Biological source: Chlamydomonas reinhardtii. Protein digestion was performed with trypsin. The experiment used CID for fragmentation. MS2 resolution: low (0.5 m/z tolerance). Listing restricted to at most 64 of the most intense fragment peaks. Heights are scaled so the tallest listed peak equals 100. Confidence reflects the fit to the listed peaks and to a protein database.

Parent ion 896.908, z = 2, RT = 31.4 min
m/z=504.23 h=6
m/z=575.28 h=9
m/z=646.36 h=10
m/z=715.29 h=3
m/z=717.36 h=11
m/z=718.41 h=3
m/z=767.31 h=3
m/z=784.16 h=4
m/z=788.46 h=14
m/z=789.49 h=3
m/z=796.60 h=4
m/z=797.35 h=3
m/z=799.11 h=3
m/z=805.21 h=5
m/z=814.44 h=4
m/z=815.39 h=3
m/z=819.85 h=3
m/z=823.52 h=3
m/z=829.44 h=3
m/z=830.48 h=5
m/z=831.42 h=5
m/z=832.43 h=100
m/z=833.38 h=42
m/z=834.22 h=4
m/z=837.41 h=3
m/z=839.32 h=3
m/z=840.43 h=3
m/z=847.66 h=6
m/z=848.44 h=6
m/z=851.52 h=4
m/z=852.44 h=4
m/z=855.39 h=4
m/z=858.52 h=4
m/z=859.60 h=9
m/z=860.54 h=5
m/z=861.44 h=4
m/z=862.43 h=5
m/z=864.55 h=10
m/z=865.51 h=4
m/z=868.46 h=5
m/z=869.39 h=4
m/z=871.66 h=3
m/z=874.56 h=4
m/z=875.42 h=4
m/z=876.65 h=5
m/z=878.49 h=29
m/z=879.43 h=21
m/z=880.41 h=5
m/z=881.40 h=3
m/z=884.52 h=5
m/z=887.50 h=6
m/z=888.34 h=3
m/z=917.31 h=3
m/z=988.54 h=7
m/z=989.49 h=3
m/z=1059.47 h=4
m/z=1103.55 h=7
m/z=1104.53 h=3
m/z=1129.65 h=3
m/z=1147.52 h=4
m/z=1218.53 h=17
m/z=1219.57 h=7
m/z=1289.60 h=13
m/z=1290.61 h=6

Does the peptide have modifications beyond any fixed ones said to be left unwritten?
The answer is no.

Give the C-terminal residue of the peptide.
Lysine [K].

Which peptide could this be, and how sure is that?
FGGNQADDEAAAAATAGGAK
Chance of being right: 99%
Alternatives: -

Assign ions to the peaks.
1218.53 -> y14 or b13 | 788.46 -> y10 | 1289.60 -> y15 | 717.36 -> y9 | 646.36 -> y8 | 859.60 -> y11 | 575.28 -> b6 or y7 | 1103.55 -> y13 | 988.54 -> y12 | 1290.61 -> y15 13C | 860.54 -> y11 13C | 1147.52 -> b12 | 1059.47 -> b11-NH3 | 989.49 -> y12 13C | 1104.53 -> y13 13C | 789.49 -> y10 13C | 917.31 -> b9-NH3 | 718.41 -> y9 13C

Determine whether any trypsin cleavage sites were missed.
No, none.

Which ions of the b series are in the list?
b12.

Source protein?
methionine--tRNA ligase (CHLRE_02g087950v5, A0A2K3E124), residues 759 to 778.